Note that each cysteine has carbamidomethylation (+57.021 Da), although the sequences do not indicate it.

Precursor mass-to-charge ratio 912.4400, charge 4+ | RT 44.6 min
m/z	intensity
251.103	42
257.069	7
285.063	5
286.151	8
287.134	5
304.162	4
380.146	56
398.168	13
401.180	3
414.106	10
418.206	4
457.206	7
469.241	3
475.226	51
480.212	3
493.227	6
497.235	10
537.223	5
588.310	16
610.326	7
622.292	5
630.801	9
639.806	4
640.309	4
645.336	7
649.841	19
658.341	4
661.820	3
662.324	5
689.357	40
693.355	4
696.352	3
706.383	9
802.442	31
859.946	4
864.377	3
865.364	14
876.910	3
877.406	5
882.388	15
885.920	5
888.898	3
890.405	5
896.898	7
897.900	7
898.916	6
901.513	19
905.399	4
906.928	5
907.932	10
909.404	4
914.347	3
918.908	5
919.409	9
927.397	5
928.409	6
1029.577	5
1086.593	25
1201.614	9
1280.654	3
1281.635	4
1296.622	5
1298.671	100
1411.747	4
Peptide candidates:
1. DFEQEM(ox)ATVASSSSLEKSYELPDGQVITIGNER: strong, 90%
Modifications: oxidation on M6
Molecular formula: C154H244N40O60S
Calculated monoisotopic mass: 3645.6992 Da
Explained intensity: 69%
From protein: POTE ankyrin domain family member F (POTEF, A5A3E0)
Protein positions: 922-954
Neutral mass: 3645.731 Da
Order not fixed by the main ion series: D1-E20, E32-R33
Explained peaks: SY internal at 251.103, y2-H2O+ at 286.151, y2-NH3+ at 287.134, y2+ at 304.162, SYE internal at 380.146, PDGQ internal at 398.168, y3-NH3+ at 401.180, y3+ at 418.206, y4+ at 475.226, SYEL internal at 493.227, PDGQV internal at 497.235, y5+ at 588.310, y12++ at 649.841, y6+ at 689.357, y13++ at 706.383, y7+ at 802.442, y8+ at 901.513, p-H2O++++ at 907.932, y9+ at 1029.577, y10+ at 1086.593, y11+ at 1201.614, y12-H2O+ at 1280.654, y12-NH3+ at 1281.635, y12+ at 1298.671, y13+ at 1411.747

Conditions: In terms of species, the sample is from Homo sapiens. Sample conditions: material: lung tissue; clinical group: lung squamous cell carcinoma tumor; method: label-free LC-MS/MS, Q Exactive, basic reversed-phase fractionation; fraction: bRPLC fraction 01. Fragmentation: HCD.